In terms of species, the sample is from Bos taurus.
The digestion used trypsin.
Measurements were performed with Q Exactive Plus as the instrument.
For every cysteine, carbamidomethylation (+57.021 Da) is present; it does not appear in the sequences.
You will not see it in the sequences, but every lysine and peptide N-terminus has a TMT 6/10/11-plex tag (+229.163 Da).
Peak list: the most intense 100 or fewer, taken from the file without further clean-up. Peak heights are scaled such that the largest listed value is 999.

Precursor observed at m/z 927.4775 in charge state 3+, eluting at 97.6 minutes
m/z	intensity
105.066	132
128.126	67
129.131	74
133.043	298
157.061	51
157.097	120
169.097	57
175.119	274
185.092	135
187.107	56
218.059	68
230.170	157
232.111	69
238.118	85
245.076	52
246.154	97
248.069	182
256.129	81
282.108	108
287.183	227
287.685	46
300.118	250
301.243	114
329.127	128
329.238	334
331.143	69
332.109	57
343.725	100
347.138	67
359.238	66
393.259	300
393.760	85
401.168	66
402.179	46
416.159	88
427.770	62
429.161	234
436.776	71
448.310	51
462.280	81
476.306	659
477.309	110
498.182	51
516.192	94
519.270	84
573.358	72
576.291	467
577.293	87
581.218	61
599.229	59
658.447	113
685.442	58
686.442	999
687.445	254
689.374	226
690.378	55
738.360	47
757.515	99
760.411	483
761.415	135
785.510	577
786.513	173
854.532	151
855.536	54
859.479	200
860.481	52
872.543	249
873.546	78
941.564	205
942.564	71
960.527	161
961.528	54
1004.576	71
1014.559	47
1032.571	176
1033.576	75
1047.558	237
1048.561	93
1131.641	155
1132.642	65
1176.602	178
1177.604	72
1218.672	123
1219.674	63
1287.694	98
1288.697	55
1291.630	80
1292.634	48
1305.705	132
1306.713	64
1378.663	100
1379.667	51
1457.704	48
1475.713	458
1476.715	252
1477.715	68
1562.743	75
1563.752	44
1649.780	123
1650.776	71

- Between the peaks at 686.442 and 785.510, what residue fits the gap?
  Difference 99.068, in line with valine (V) (residue mass 99.068).

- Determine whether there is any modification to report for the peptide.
  The answer is no.

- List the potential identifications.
  #1 VFPLVSCVSSPSDESTVALGCLAR - 0.99

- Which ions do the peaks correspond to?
  b4 (686.442) | b2 (476.306) | b5 (785.510) | y7 (760.411) | y5 (576.291) | y14 (1475.713) | b1 (329.238) | immonium C(cam) (133.043) | y1 (175.119) | b4 iso1 (687.445) | y14 iso1 (1476.715) | internal-PSD (300.118) | b6 (872.543) | y10 (1047.558) | internal-PSDE (429.161) | y6 (689.374) | y8 (859.479) | internal-SC (248.069) | y11 (1176.602) | b7 (1032.571) | b5 iso1 (786.513) | y9 (960.527) | tag ion (230.170) | b8 (1131.641) | b6-H2O (854.532) | internal-SP (185.092) | y7 iso1 (761.415) | b10 (1305.705) | internal-VSC-H2O (329.127) | y16 (1649.780) | b9 (1218.672) | internal-SP-CO (157.097) | a1 (301.243) | a4 (658.447) | b2 iso1 (477.309) | internal-PSD-H2O (282.108) | y13 (1378.663) | a5 (757.515) | b10-H2O (1287.694) | y2 (246.154) | internal-PSDES (516.192) | y10 iso1 (1048.561) | y5 iso1 (577.293) | y4 (519.270) | y12 (1291.630) | b6 iso1 (873.546) | y15 (1562.743) | b7 iso1 (1033.576) | reporter ion (129.131) | y11 iso1 (1177.604) | b3 (573.358) | a7 (1004.576) | y16 iso1 (1650.776) | internal-LGC (331.143) | internal-GC (218.059) | y14 iso2 (1477.715) | internal-VSC (347.138) | reporter ion (128.126) | y3 (359.238) | b8 iso1 (1132.642) | b10 iso1 (1306.713) | b9 iso1 (1219.674) | internal-SDE (332.109) | internal-VS-H2O (169.097) | internal-VS (187.107) | y6 iso1 (690.378) | b10-H2O iso1 (1288.697) | y9 iso1 (961.528) | b6-H2O iso1 (855.536) | internal-DE (245.076) | y8 iso1 (860.481) | a2 (448.310) | y13 iso1 (1379.667) | y14-H2O (1457.704) | y12 iso1 (1292.634) | b7-H2O (1014.559) | y14++ (738.360) | internal-ALGC (402.179) | y15 iso1 (1563.752)

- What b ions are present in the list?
  b1, b2, b3, b4, b5, b6, b7, b8, b9 and b10.

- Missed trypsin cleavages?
  No.

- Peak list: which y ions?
  y1, y2, y3, y4, y5, y6, y7, y8, y9, y10, y11, y12, y13, y14, y15 and y16.